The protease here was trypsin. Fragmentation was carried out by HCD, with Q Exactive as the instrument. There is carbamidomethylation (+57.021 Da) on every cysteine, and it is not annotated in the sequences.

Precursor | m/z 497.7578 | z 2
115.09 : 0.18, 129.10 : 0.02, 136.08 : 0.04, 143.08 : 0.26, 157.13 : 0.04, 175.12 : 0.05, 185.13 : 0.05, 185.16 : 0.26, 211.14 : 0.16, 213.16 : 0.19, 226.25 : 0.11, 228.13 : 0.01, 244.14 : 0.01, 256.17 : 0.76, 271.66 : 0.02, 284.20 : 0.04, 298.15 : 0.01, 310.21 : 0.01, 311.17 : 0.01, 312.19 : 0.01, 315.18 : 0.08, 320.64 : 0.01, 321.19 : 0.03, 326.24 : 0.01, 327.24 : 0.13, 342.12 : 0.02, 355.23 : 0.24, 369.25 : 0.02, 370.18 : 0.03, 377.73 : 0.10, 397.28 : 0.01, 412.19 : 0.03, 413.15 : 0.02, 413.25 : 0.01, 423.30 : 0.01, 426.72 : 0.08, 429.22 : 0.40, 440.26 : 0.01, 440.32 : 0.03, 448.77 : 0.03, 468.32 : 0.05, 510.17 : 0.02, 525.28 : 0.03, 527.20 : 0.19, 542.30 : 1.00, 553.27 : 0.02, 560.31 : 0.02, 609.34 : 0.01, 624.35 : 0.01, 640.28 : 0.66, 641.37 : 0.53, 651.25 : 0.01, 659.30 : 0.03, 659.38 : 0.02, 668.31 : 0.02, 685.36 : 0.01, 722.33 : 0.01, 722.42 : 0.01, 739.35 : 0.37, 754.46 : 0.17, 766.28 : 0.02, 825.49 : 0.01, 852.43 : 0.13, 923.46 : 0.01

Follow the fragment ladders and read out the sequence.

Precursor at m/z 497.7578 and 2+, hence neutral mass 993.501 Da.

Reading the y ions from the C-terminus, with water plus a proton (19.018) as the start:
y1 175.12: +156.10 = R
y2 342.12: +167.00 = S(+79.97)
y3 413.15: +71.03 = A
y4 527.20: +114.05 = N
y5 640.28: +113.08 = L/I
y6 739.35: +99.07 = V
y7 852.43: +113.08 = L/I
y8 923.46: +71.03 = A
Subtracting the last y ion from MH+: 71.05 = A

Take a proton (1.007) as the start and read the b series from the N-terminus:
b2 143.08: +142.07 = a mass that would fit A + A
b3 256.17: +113.09 = L/I
b4 355.23: +99.06 = V
b5 468.32: +113.09 = L/I

Assigned peptide AALVLNAS(ph)R, theoretical mass 993.501 Da. The ladders do not distinguish L from I.

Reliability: 99%
Assigned peaks: 115.09 a2, 143.08 b2, 157.13 int AL-CO, 175.12 y1, 185.13 int AL, 185.16 int LV-CO, 213.16 int LV, 228.13 int LN, 244.14 y2-H3PO4, 256.17 b3, 271.66 y5-H3PO4++, 284.20 int ALV, 315.18 y3-H3PO4, 320.64 y5++, 321.19 y6-H3PO4++, 326.24 int LVL, 327.24 a4, 342.12 y2, 355.23 b4, 370.18 y6++, 377.73 y7-H3PO4++, 397.28 int ALVL, 413.15 y3, 413.25 y8-H3PO4++, 426.72 y7++, 429.22 y4-H3PO4, 440.32 a5, 448.77 precursor-H3PO4++, 468.32 b5, 510.17 y4-NH3, 527.20 y4, 542.30 y5-H3PO4, 640.28 y5, 641.37 y6-H3PO4, 722.33 y6-NH3, 722.42 b8-H3PO4, 739.35 y6, 754.46 y7-H3PO4, 825.49 y8-H3PO4, 852.43 y7, 923.46 y8